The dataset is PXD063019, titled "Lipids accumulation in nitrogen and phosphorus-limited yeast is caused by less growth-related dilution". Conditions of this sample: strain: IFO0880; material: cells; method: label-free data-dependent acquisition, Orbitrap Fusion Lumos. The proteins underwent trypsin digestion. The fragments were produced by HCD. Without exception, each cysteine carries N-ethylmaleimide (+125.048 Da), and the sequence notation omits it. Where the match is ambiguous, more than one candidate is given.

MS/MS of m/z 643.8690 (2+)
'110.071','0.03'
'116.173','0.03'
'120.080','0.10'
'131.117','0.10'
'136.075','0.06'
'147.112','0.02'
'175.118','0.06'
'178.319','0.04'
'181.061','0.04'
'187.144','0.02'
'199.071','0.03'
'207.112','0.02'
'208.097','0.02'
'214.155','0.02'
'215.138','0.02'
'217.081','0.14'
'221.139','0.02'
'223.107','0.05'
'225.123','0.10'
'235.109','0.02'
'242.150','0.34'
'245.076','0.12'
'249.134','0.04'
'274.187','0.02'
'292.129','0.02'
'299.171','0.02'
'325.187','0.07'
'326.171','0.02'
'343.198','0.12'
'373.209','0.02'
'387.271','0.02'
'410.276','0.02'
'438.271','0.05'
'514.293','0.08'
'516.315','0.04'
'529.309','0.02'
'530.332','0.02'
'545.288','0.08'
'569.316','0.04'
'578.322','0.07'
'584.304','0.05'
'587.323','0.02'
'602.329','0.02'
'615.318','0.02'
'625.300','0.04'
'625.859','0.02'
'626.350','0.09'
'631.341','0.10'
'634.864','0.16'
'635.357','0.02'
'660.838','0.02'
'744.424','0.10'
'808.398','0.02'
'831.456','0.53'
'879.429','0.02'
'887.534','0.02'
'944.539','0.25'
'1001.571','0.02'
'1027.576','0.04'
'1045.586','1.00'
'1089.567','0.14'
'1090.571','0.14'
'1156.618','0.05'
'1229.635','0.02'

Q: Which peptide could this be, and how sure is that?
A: LQTISLDELVR
Estimated probability: 0.99

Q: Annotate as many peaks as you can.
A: [(175.118, "y1"), (187.144, "int(TI-CO)"), (214.155, "a2"), (215.138, "int(TI)"), (217.081, "int(DE-CO)"), (225.123, "b2-NH3"), (242.150, "b2"), (245.076, "int(DE)"), (274.187, "y2"), (325.187, "b3-H2O"), (326.171, "b3-NH3"), (343.198, "b3"), (387.271, "y3"), (438.271, "b4-H2O"), (514.293, "y9-H2O++"), (516.315, "y4"), (578.322, "y10-H2O++"), (587.323, "y10++"), (631.341, "y5"), (634.864, "precursor-H2O++"), (635.357, "precursor-NH3++"), (744.424, "y6"), (831.456, "y7"), (944.539, "y8"), (1027.576, "y9-H2O"), (1045.586, "y9"), (1156.618, "y10-NH3")]